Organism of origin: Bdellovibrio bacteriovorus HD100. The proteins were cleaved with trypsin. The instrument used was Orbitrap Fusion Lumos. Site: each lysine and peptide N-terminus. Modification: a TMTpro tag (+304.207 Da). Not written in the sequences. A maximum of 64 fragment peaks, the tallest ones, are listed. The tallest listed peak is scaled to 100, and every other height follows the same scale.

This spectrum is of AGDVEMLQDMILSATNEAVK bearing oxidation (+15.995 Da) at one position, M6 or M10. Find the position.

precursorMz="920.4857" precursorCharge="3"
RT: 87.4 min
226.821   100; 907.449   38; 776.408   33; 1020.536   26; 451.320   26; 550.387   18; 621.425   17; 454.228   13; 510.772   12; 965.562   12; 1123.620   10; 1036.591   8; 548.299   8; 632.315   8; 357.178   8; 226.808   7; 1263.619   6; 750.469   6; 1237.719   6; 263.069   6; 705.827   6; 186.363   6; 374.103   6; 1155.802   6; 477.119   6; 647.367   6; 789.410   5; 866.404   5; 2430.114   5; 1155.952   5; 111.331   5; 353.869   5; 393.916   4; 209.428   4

The evidence from b6 at 907.449, b7 at 1020.536 and b9 at 1263.619 fits M10 and not M6. It sits on M10: AGDVEMLQDM[Oxidation]ILSATNEAVK.

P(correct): 0.99
What each peak is: 451.320 (y1); 550.387 (y2); 621.425 (y3); 750.469 (y4); 965.562 (y6); 1036.591 (y7); 1123.620 (y8); 548.299 (b3); 647.367 (b4); 776.408 (b5); 907.449 (b6); 1020.536 (b7); 1263.619 (b9); 263.069 (internal-DM[Oxidation]); 357.178 (internal-LQD)